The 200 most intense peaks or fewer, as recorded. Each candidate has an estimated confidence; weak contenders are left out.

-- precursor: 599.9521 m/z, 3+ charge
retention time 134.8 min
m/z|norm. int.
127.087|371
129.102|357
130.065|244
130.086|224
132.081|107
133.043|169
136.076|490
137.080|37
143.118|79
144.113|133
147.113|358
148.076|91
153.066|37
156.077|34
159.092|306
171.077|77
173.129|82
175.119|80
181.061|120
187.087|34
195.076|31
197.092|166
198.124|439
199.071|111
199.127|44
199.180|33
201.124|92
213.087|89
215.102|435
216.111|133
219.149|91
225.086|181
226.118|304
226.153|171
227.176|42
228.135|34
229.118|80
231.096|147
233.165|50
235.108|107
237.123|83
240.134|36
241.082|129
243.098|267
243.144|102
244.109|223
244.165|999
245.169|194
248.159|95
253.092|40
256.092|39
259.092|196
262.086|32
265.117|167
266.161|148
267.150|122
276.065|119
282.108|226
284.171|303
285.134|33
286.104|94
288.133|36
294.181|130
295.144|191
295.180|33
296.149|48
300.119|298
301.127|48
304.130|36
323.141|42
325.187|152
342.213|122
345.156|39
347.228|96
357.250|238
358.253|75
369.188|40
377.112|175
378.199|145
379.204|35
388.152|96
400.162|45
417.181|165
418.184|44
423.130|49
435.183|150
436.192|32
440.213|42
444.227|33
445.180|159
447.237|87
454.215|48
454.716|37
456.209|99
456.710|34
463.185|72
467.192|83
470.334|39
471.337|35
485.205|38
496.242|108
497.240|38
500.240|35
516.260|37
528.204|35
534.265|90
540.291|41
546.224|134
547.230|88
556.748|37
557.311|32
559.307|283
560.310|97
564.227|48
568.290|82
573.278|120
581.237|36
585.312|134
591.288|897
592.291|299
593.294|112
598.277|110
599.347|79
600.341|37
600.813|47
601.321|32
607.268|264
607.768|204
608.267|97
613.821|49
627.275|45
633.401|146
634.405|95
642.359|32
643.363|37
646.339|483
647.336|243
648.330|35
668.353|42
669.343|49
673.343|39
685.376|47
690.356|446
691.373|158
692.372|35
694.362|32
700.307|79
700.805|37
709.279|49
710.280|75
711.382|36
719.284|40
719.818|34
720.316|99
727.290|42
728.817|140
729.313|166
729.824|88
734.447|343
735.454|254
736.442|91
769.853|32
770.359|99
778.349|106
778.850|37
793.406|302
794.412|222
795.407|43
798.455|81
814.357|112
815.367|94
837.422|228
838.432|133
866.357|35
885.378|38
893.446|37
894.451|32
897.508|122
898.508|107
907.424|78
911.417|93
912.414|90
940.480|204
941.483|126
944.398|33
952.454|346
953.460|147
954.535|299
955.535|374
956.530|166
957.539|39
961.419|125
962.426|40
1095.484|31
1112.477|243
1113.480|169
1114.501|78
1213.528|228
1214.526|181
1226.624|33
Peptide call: (carb)-KAVGWTC(cam)DFVGSYHK (confidence 0.99)
Monoisotopic mass: 1796.8304 Da | Mass error: +2.2 ppm | Matched intensity: 36% | Backbone bonds with an ion: 13 of 14 | Protein: WD repeat-containing protein 75 (WDR75, Q8IWA0) | Observed mass: 1796.834 Da | Residues whose order the peaks leave open: K1-A2
Peaks accounted for: [(129.102, "y1-H2O"), (130.086, "y1-NH3"), (133.043, "imm. C(cam)"), (136.076, "imm. Y"), (137.080, "imm. Y isotope"), (144.113, "a1"), (147.113, "y1"), (159.092, "imm. W"), (226.118, "b2-NH3"), (228.135, "internal AVG"), (243.144, "b2"), (266.161, "y2-H2O"), (284.171, "y2"), (325.187, "b3-NH3"), (342.213, "b3"), (345.156, "internal GWT"), (377.112, "internal TC(cam)D"), (423.130, "internal C(cam)DF"), (444.227, "internal VGWT"), (445.180, "internal GSYH"), (447.237, "y3"), (516.260, "y4-H2O"), (534.265, "y4"), (556.748, "y9 2+"), (568.290, "b5-NH3"), (573.278, "y5-H2O"), (585.312, "b5"), (591.288, "y5"), (592.291, "y5 isotope"), (593.294, "y5 2nd isotope"), (607.268, "y10 2+"), (607.768, "y10 2+ isotope"), (608.267, "y10 2+ 2nd isotope"), (668.353, "b6-H2O"), (690.356, "y6"), (700.307, "y11 2+"), (700.805, "y11 2+ isotope"), (719.818, "y12-H2O 2+"), (728.817, "y12 2+"), (729.313, "y12 2+ isotope"), (778.349, "y13 2+"), (778.850, "y13 2+ isotope"), (837.422, "y7"), (838.432, "y7 isotope"), (944.398, "b8-NH3"), (952.454, "y8"), (953.460, "y8 isotope"), (961.419, "b8"), (962.426, "b8 isotope"), (1112.477, "y9"), (1113.480, "y9 isotope"), (1213.528, "y10"), (1214.526, "y10 isotope")]

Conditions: The sample derives from Homo sapiens. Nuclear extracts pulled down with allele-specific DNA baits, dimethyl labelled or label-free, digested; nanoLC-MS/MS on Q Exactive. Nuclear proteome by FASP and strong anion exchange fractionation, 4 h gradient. Recorded for this sample: strain: LoVo. The digest was prepared with trypsin. Tandem mass spectra were obtained by HCD.